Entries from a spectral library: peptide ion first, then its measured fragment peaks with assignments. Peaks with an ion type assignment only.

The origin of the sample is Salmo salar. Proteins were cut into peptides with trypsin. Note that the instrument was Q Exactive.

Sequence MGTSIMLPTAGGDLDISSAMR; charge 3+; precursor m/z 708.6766
175.119 473 y1
377.196 65 y3
464.228 329 y4
490.243 119 b5
499.213 293 internal PTAGGD
551.259 999 y5
646.334 708 y6-H2O
664.343 699 y6
716.348 104 b7-H2O
734.345 112 b7
779.375 848 y7
892.451 479 y8
1003.501 180 b10
1064.494 130 y10
1121.517 477 y11
1192.562 225 y12
1293.617 104 y13
How sure: very high, 99%

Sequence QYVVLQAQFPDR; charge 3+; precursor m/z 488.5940
175.119 908 y1
194.103 133 y3++
200.103 148 internal QA
213.087 109 internal PD
242.150 163 internal LQ
264.134 156 a2
274.118 203 b2-H2O
290.146 116 y2
292.129 222 b2
322.661 63 y5-H2O++
341.220 98 internal VLQ
370.172 322 y3-NH3
373.187 292 b3-H2O
387.198 999 y3
391.197 525 b3
422.209 39 y7-H2O++
472.256 430 b4-H2O
475.292 20 internal YVVL
490.266 363 b4
517.241 83 y4-NH3
534.267 898 y4
575.355 50 a5
585.342 156 b5-H2O
603.349 174 b5
644.317 85 y5-H2O
645.299 311 y5-NH3
662.325 357 y5
713.399 74 b6-H2O
733.361 544 y6
785.423 43 b7-NH3
844.393 104 y7-NH3
861.423 80 y7
How sure: very high, 99%